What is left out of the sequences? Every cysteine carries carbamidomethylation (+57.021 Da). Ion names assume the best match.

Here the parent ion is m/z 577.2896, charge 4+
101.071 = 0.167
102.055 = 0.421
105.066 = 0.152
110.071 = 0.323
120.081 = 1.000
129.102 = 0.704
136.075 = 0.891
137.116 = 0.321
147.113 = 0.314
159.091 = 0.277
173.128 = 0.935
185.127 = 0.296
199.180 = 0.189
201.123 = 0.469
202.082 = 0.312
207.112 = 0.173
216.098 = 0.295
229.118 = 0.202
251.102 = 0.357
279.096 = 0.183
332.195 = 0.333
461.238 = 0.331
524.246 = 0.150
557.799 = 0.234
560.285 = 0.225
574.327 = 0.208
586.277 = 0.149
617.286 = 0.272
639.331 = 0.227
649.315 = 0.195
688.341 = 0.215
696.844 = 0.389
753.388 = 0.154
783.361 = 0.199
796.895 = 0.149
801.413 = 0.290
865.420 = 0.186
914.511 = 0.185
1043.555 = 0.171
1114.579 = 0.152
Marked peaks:
y1 147.11
y4 560.29
y5 688.34
y6 801.41
y7 914.51
y8 1043.56
y9 1114.58
y9^2 557.80
y10^2 639.33
y11^2 696.84
y12^2 753.39
y13^2 796.90
b2 216.10
b6 617.29
y1-18 129.10
b8-18 783.36
b16-17^2 865.42
int(SI-28) 173.13
int(SI) 201.12
int(ID) 229.12
int(DY-28) 251.10
int(DY) 279.10
immonium Q 101.07
immonium E 102.06
immonium H 110.07
immonium F 120.08
immonium Y 136.08
Call: SQKADSPSIDYAELLQHFEK
Confidence: 99%
Not ruled out: none in contention
Monoisotopic mass: 2305.1226 Da
Mass error: +2.9 ppm
Share of listed intensity explained: 75%
Source protein: Protein VAC14 homolog (VAC14, Q08AM6)

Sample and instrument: Species sampled: Homo sapiens. Recorded for this sample: material: prostate tissue (FFPE radical prostatectomy); extract: whole cell protein extract, SAX fractionated; method: Super-SILAC spike-in reference, Q Exactive. Cleavage enzyme: trypsin. Note that fragmentation was by HCD.